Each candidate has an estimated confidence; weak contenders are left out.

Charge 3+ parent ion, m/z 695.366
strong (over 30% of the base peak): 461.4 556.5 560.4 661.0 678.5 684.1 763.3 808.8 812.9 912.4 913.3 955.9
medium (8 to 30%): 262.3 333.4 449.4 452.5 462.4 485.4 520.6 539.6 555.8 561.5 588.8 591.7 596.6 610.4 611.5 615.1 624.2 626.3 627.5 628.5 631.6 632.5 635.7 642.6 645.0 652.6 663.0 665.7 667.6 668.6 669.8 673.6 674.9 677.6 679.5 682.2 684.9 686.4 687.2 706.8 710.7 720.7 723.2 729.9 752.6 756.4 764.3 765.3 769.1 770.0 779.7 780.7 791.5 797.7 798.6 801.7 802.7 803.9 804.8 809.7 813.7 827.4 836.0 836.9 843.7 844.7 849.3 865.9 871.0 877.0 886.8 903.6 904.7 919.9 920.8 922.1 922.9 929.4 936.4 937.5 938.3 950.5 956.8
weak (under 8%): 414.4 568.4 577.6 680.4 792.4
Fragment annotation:
y2+: 262.3
y3+: 333.4
b3+: 414.4
y4+: 461.4
y4+ iso1: 462.4
b4+: 485.4
b10++: 520.6
b5+: 556.5
y5+: 560.4
y5+ iso1: 561.5
b6-NH3+: 610.4
b6+: 627.5
b6+ iso1: 628.5
y6+: 673.6
b15++: 763.3
y15++: 765.3
b16++: 812.9
y17++: 836.0
y8+: 903.6
y8+ iso1: 904.7
b18++: 912.4
b19++: 955.9
Peptide: [Carbamidomethyl]-LNEAAAGLNQAATELVQASR [leaning] / LNE[Carbamidomethyl]AAAGLNQAATELVQASR [doubtful]
Localization is not certain.
Source protein: Talin-1 (TLN1, Q9Y490)
Species: Homo sapiens
Neutral mass: 2083.076 Da

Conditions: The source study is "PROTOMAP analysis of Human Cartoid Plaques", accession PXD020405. Sample organism: Homo sapiens. Conditions of this sample: material: carotid atherosclerotic plaque tissue; clinical group: carotid atherosclerosis; method: SDS-PAGE in-gel tryptic digest, label-free LC-MS/MS; fraction: gel band 1. The sample was digested using trypsin. The fragments were produced by CID. MS2 resolution: low (0.5 m/z tolerance).